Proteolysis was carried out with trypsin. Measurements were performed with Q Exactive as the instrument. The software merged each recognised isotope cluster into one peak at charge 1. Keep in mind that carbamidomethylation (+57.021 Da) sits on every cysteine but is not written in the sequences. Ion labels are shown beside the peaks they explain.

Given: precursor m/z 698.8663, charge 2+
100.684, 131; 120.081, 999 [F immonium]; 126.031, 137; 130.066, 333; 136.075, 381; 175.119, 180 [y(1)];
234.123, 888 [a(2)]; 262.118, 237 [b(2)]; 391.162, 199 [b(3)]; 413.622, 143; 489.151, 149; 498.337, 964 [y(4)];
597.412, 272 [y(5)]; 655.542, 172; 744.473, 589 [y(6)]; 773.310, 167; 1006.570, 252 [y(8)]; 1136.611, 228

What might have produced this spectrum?
NFEDFFVPLLR (99%)

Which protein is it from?
Deoxyhypusine synthase regulatory subunit (DHSp, Q4GZD1), residues 145 to 155.